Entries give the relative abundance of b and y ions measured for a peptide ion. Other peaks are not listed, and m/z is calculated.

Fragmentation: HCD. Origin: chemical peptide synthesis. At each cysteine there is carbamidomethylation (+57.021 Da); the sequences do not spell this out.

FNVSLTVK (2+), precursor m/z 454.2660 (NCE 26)
147.11; I=15 "y1"
246.18; I=13 "y2"
262.12; I=100 "b2"
323.71; I=2 "y6 2+"
347.23; I=21 "y3"
361.19; I=8 "b3"
380.73; I=1 "y7 2+"
448.22; I=1 "b4"
460.31; I=27 "y4"
547.34; I=83 "y5"
646.41; I=100 "y6"
760.46; I=45 "y7"

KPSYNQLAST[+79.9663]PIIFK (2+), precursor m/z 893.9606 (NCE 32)
147.11; I=29 "y1"
226.15; I=28 "b2"
294.18; I=98 "y2"
407.27; I=52 "y3"
617.40; I=100 "y5"
831.44; I=24 "b7"
885.45; I=52 "y7"
902.47; I=32 "b8"
956.49; I=14 "y8"
989.51; I=16 "b9"
1069.57; I=15 "y9"
1380.66; I=13 "b12"
1493.74; I=11 "b13"

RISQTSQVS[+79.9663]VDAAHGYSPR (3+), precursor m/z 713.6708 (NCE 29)
175.12; I=8 "y1"
272.17; I=13 "y2"
358.68; I=89 "y6 2+"
394.20; I=21 "y7 2+"
429.71; I=31 "y8 2+"
487.23; I=14 "y9 2+"
522.27; I=19 "y4"
536.76; I=12 "y10 2+"
579.29; I=100 "y5"
586.33; I=11 "b5"
673.36; I=17 "b6"
716.35; I=62 "y6"
787.38; I=38 "y7"
801.42; I=34 "b7"
858.42; I=20 "y8"
900.49; I=15 "b8"
973.45; I=40 "y9"

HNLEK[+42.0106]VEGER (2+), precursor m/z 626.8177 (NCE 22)
175.12; I=18 "y1"
252.11; I=76 "b2"
361.18; I=30 "y3"
365.19; I=18 "b3"
490.23; I=14 "y4"
494.24; I=19 "b4"
558.29; I=24 "y9 2+"
589.29; I=10 "y5"
759.40; I=28 "y6"
763.41; I=16 "b6"
888.44; I=42 "y7"
892.45; I=19 "b7"
1001.53; I=100 "y8"
1078.52; I=11 "b9"
1115.57; I=88 "y9"

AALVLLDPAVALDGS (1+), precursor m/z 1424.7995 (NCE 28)
256.17; I=28 "b3"
278.10; I=4 "y3"
355.23; I=54 "b4"
391.18; I=11 "y4"
462.22; I=10 "y5"
468.32; I=81 "b5"
561.29; I=8 "y6"
581.40; I=44 "b6"
696.43; I=59 "b7"
729.38; I=100 "y8"
793.48; I=13 "b8"
844.40; I=13 "y9"
864.52; I=29 "b9"
963.59; I=38 "b10"
1034.62; I=33 "b11"
1147.71; I=7 "b12"

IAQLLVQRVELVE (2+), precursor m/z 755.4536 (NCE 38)
148.06; I=22 "y1"
185.13; I=28 "b2"
247.13; I=25 "y2"
313.19; I=100 "b3"
426.27; I=26 "b4"
461.80; I=8 "b8 2+"
539.36; I=7 "b5"
575.85; I=2 "b10 2+"
638.42; I=2 "b6"
744.43; I=12 "y6"
872.48; I=24 "y7"
922.58; I=11 "b8"
971.55; I=53 "y8"
1021.65; I=3 "b9"
1084.64; I=49 "y9"
1150.69; I=45 "b10"
1197.72; I=27 "y10"
1263.78; I=9 "b11"
1325.78; I=5 "y11"
1396.82; I=5 "y12"

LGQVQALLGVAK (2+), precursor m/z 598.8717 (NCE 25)
147.11; I=7 "y1"
171.11; I=9 "b2"
218.15; I=25 "y2"
299.17; I=79 "b3"
317.22; I=4 "y3"
374.24; I=29 "y4"
398.24; I=29 "b4"
400.26; I=2 "y8 2+"
449.79; I=4 "y9 2+"
487.32; I=22 "y5"
513.82; I=19 "y10 2+"
526.30; I=10 "b5"
542.33; I=7 "y11 2+"
597.34; I=10 "b6"
600.41; I=25 "y6"
671.45; I=57 "y7"
710.42; I=7 "b7"
799.50; I=100 "y8"
823.50; I=7 "b8"
880.53; I=5 "b9"
898.57; I=68 "y9"
979.59; I=7 "b10"
1026.63; I=6 "y10"
1050.63; I=1 "b11"
1083.65; I=17 "y11"

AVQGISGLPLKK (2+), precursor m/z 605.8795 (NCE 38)
147.11; I=14 "y1"
171.11; I=22 "b2"
275.21; I=29 "y2"
299.17; I=17 "b3"
356.19; I=19 "b4"
371.74; I=2 "y7 2+"
388.29; I=5 "y3"
485.34; I=100 "y4"
520.83; I=1 "y10 2+"
556.31; I=2 "b6"
598.43; I=5 "y5"
655.45; I=16 "y6"
742.48; I=50 "y7"
855.57; I=9 "y8"
912.59; I=48 "y9"
1040.65; I=9 "y10"